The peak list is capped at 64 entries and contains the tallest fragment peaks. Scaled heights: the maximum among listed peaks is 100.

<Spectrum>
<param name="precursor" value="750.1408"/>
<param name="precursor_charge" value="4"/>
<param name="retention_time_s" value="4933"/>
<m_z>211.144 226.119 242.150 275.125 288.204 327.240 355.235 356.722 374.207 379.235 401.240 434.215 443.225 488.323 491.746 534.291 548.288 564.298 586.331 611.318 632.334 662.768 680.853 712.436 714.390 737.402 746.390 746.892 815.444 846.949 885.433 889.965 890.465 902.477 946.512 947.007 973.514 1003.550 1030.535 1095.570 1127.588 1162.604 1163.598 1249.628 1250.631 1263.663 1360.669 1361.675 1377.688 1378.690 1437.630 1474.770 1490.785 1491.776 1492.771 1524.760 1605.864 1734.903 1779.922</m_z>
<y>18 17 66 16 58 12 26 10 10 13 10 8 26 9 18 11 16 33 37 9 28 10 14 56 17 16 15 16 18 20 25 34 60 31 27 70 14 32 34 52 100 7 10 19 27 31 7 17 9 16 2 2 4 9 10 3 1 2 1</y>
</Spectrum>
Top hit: HHPQQLSGPLPAPLYSFPGASCPVLDLR, confident
Modified residues: none; Precursor error: +0.3 ppm; Cleavages seen: 13 of 27; Protein: Nuclear receptor corepressor 2 (Ncor2, Q9WU42); Organism: Mus musculus
Fragment annotation: y2 288.204; y6 712.436; y6²⁺ 356.722; y7 815.444; y8 902.477; y9 973.514; y10 1030.535; y11 1127.588; y11²⁺ 564.298; y14 1524.760; y16 1734.903; b2 275.125; b8 885.433; b8²⁺ 443.225; b9²⁺ 491.746; b10 1095.570; b10²⁺ 548.288; b12 1263.663; b12²⁺ 632.334; b14²⁺ 737.402; b8-H2O²⁺ 434.215; internal PL 211.144; internal PQ 226.119; internal QL 242.150; internal PLY 374.207; internal PLPA 379.235; internal PQQLSG 611.318

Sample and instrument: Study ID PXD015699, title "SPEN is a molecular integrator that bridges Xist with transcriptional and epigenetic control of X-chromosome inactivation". Source species: Mus musculus. Digestion enzyme: trypsin. Spectra were recorded on Q Exactive HF-X using HCD fragmentation.